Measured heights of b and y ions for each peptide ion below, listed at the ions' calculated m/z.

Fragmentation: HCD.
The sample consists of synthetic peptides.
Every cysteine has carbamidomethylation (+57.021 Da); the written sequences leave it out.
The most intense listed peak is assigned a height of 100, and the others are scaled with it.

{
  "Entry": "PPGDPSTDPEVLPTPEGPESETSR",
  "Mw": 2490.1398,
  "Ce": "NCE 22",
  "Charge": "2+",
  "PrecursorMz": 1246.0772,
  "productMz": [363.20, 367.16, 579.27, 652.29, 767.32, 862.39, 862.92, 993.42, 1063.00, 1088.49, 1092.48, 1149.02, 1205.57, 1286.59, 1399.67, 1629.76, 1724.83],
  "intensity": [2, 65, 3, 2, 100, 9, 2, 2, 23, 5, 4, 6, 12, 18, 5, 3, 33],
  "label": ["y(3)+", "b(4)+", "y(5)+", "b(7)+", "b(8)+", "y(8)+", "y(16)++", "b(10)+", "y(20)++", "y(10)+", "b(11)+", "y(22)++", "b(12)+", "y(12)+", "y(13)+", "b(16)+", "y(16)+"]
}

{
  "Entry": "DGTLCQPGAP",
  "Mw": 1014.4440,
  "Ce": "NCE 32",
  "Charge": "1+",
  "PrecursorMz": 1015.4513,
  "productMz": [116.07, 187.11, 244.13, 274.10, 341.18, 387.19, 469.24, 547.22, 629.27, 675.28, 772.33, 900.39],
  "intensity": [10, 15, 9, 42, 100, 19, 7, 15, 7, 14, 5, 22],
  "label": ["y(1)+", "y(2)+", "y(3)+", "b(3)+", "y(4)+", "b(4)+", "y(5)+", "b(5)+", "y(6)+", "b(6)+", "b(7)+", "b(9)+"]
}

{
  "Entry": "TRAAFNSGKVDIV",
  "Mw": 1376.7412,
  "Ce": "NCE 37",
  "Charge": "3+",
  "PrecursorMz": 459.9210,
  "productMz": [118.09, 231.17, 258.16, 329.19, 331.17, 374.69, 400.23, 467.25, 516.78, 547.30, 573.36, 574.30, 630.38, 661.34, 717.41, 748.37, 805.40, 933.49, 1147.59],
  "intensity": [100, 6, 13, 16, 1, 2, 72, 3, 18, 44, 2, 45, 4, 31, 3, 14, 63, 14, 3],
  "label": ["y(1)+", "y(2)+", "b(2)+", "b(3)+", "b(6)++", "b(7)++", "b(4)+", "b(9)++", "b(10)++", "b(5)+", "y(5)+", "b(11)++", "y(6)+", "b(6)+", "y(7)+", "b(7)+", "b(8)+", "b(9)+", "b(11)+"]
}

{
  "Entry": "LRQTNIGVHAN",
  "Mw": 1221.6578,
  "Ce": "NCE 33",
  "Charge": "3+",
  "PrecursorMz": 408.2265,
  "productMz": [133.06, 199.63, 204.10, 249.13, 250.15, 270.19, 305.67, 307.17, 341.16, 363.72, 398.25, 440.23, 497.25, 499.30, 610.33, 613.34, 724.37, 783.45, 882.52],
  "intensity": [9, 1, 4, 1, 3, 17, 2, 5, 49, 2, 14, 11, 64, 27, 11, 100, 1, 1, 1],
  "label": ["y(1)+", "b(3)++", "y(2)+", "y(5)++", "b(4)++", "b(2)+", "y(6)++", "b(5)++", "y(3)+", "b(6)++", "b(3)+", "y(4)+", "y(5)+", "b(4)+", "y(6)+", "b(5)+", "y(7)+", "b(7)+", "b(8)+"]
}

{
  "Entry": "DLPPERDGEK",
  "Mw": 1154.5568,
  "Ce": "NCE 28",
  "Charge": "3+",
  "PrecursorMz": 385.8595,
  "productMz": [147.11, 229.12, 276.16, 333.18, 415.70, 464.23, 604.30, 733.35, 830.40],
  "intensity": [15, 9, 2, 4, 39, 100, 2, 3, 30],
  "label": ["y(1)+", "b(2)+", "y(2)+", "y(3)+", "y(7)++", "y(8)++", "y(5)+", "y(6)+", "y(7)+"]
}

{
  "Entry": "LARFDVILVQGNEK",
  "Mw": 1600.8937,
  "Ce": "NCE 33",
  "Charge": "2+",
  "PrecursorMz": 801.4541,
  "productMz": [147.11, 185.13, 341.23, 390.20, 447.22, 464.78, 575.28, 603.32, 674.35, 702.39, 728.40, 787.43, 815.48, 928.56, 1027.63, 1114.61, 1155.69, 1212.71, 1326.75, 1455.80],
  "intensity": [56, 9, 12, 20, 67, 13, 48, 55, 34, 43, 10, 37, 93, 100, 87, 14, 48, 27, 25, 19],
  "label": ["y(1)+", "b(2)+", "b(3)+", "y(3)+", "y(4)+", "b(8)++", "y(5)+", "b(5)+", "y(6)+", "b(6)+", "b(13)++", "y(7)+", "b(7)+", "b(8)+", "b(9)+", "y(10)+", "b(10)+", "b(11)+", "b(12)+", "b(13)+"]
}

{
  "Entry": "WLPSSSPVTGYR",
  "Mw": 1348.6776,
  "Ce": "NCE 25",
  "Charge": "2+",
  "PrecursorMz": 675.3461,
  "productMz": [175.12, 300.17, 346.69, 395.20, 397.22, 484.26, 496.25, 525.76, 571.29, 582.31, 595.32, 658.32, 692.37, 779.40, 866.44, 953.47, 1050.52, 1163.61],
  "intensity": [1, 13, 1, 1, 1, 1, 1, 100, 1, 2, 1, 1, 6, 3, 4, 4, 44, 1],
  "label": ["y(1)+", "b(2)+", "y(6)++", "y(3)+", "b(3)+", "b(4)+", "y(4)+", "y(10)++", "b(5)+", "y(11)++", "y(5)+", "b(6)+", "y(6)+", "y(7)+", "y(8)+", "y(9)+", "y(10)+", "y(11)+"]
}

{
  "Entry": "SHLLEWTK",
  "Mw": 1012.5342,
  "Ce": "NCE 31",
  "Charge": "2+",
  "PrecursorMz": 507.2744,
  "productMz": [147.11, 225.10, 248.16, 338.18, 434.24, 451.27, 463.76, 563.28, 580.31, 676.37, 766.39, 789.45, 867.44],
  "intensity": [15, 100, 16, 33, 19, 7, 28, 12, 17, 34, 6, 65, 3],
  "label": ["y(1)+", "b(2)+", "y(2)+", "b(3)+", "y(3)+", "b(4)+", "y(7)++", "y(4)+", "b(5)+", "y(5)+", "b(6)+", "y(6)+", "b(7)+"]
}

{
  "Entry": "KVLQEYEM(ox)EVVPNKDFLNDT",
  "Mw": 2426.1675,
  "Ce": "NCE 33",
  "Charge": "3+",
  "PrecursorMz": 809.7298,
  "productMz": [120.07, 228.17, 235.09, 341.25, 349.14, 445.73, 469.31, 519.25, 532.26, 581.79, 583.77, 598.36, 761.42, 852.41, 890.46, 909.95, 966.45, 983.48, 1037.50, 1063.51, 1162.57, 1166.54, 1265.61, 1364.68],
  "intensity": [35, 11, 28, 32, 14, 9, 16, 40, 46, 5, 54, 28, 31, 9, 52, 4, 10, 7, 35, 100, 16, 78, 33, 19],
  "label": ["y(1)+", "b(2)+", "y(2)+", "b(3)+", "y(3)+", "b(7)++", "b(4)+", "b(8)++", "y(9)++", "y(10)++", "b(9)++", "b(5)+", "b(6)+", "y(7)+", "b(7)+", "b(15)++", "y(8)+", "b(16)++", "b(8)+", "y(9)+", "y(10)+", "b(9)+", "b(10)+", "b(11)+"]
}

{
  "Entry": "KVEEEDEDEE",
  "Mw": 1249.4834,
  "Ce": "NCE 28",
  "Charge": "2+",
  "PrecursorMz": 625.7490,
  "productMz": [148.06, 277.10, 357.21, 486.26, 615.30, 730.33, 859.37, 974.39, 1103.44],
  "intensity": [100, 10, 14, 12, 18, 30, 23, 85, 35],
  "label": ["y(1)+", "y(2)+", "b(3)+", "b(4)+", "b(5)+", "b(6)+", "b(7)+", "b(8)+", "b(9)+"]
}

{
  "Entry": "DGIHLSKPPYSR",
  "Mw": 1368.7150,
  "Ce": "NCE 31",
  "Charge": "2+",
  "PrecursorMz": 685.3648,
  "productMz": [175.12, 262.15, 286.14, 423.20, 474.27, 522.27, 536.28, 542.80, 619.32, 623.31, 627.85, 747.41, 751.41, 834.45, 947.53, 1084.59],
  "intensity": [11, 3, 4, 57, 3, 5, 31, 61, 96, 14, 32, 24, 11, 100, 63, 13],
  "label": ["y(1)+", "y(2)+", "b(3)+", "b(4)+", "y(8)++", "y(4)+", "b(5)+", "y(9)++", "y(5)+", "b(6)+", "y(11)++", "y(6)+", "b(7)+", "y(7)+", "y(8)+", "y(9)+"]
}

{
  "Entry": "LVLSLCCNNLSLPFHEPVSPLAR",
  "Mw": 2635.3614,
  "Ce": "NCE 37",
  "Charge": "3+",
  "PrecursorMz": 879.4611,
  "productMz": [175.12, 213.16, 246.16, 326.24, 359.24, 413.28, 456.29, 503.28, 543.32, 576.81, 625.34, 642.39, 681.88, 725.40, 739.45, 781.94, 838.96, 868.49, 895.98, 976.00, 1005.55, 1056.01, 1139.57, 1152.62, 1156.07, 1249.67, 1362.75, 1449.78, 1562.87, 1676.91, 1790.95],
  "intensity": [13, 74, 3, 8, 1, 6, 14, 8, 12, 2, 14, 3, 3, 3, 100, 2, 2, 23, 1, 1, 15, 1, 1, 6, 1, 55, 7, 12, 2, 1, 1],
  "label": ["y(1)+", "b(2)+", "y(2)+", "b(3)+", "y(3)+", "b(4)+", "y(4)+", "y(9)++", "y(5)+", "y(10)++", "y(11)++", "y(6)+", "y(12)++", "y(13)++", "y(7)+", "y(14)++", "y(15)++", "y(8)+", "y(16)++", "y(17)++", "y(9)+", "y(18)++", "b(20)++", "y(10)+", "y(20)++", "y(11)+", "y(12)+", "y(13)+", "y(14)+", "y(15)+", "y(16)+"]
}